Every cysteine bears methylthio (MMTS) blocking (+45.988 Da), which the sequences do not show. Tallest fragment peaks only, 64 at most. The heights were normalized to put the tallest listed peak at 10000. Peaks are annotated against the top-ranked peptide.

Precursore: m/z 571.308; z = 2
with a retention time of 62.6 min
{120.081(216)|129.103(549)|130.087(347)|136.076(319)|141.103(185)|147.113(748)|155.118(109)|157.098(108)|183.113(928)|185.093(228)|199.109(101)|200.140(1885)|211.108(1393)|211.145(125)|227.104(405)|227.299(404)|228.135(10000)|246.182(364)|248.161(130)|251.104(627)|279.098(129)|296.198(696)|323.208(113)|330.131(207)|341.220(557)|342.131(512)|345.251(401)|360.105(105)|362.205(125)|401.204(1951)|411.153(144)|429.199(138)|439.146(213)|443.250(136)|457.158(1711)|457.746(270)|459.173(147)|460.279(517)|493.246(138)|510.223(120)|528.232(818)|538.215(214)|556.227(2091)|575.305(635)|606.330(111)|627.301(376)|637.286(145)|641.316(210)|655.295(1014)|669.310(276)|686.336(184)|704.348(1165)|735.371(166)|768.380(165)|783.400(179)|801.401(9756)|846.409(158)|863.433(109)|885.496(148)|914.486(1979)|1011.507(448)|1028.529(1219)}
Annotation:
- y1, 147.113
- y2, 246.182
- y3, 345.251
- y4, 460.279
- y5, 575.305
- y6, 704.348
- y7, 801.401
- y7(2+), 401.204
- y8, 914.486
- y8(2+), 457.746
- y9, 1028.529
- b2, 228.135
- b3, 341.220
- y1-H2O, 129.103
- y1-NH3, 130.087
- y4-NH3, 443.250
- y6-H2O, 686.336
- y9-NH3, 1011.507
- b2-NH3, 211.108
- b3-H2O, 323.208
- a2, 200.140
- PE-CO internal, 199.109
- LP internal, 211.145
- PE internal, 227.104
- DDV internal, 330.131
- PED internal, 342.131
- EDD internal, 360.105
- DDVV internal, 429.199
- PEDD internal, 457.158
- EDDV internal, 459.173
- PEDDV internal, 556.227
- PEDDVV internal, 655.295
Match: INLPEDDVVK
Confidence: confident, 99%
Next best: n/a
Mods: none; Elemental formula: C50H84N12O18; Bonds covered: 9 of 9; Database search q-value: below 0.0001; Order taken from the database: none

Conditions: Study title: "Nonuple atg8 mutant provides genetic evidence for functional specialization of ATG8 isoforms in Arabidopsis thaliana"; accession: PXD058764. Sampled organism(s): Arabidopsis thaliana. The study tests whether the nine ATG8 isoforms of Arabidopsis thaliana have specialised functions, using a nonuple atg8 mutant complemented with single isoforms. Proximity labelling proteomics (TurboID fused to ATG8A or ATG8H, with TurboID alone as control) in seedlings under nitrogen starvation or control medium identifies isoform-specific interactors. Seedlings in ½ MS or nitrogen-free ½ MS overnight, 50 µM biotin 1 h; streptavidin pull-down, on-bead trypsin digestion; nanoLC C18 120 min gradient, Orbitrap Exploris 480 DDA with FAIMS (CV −45/−60/−75 V). Experimental condition: strain: Col-0; material: seedlings, 7-day-old; extract: streptavidin pull-down of biotinylated proteins, on-bead trypsin digest. Cleaved with trypsin. Spectra were recorded on Orbitrap Exploris 480 using HCD fragmentation.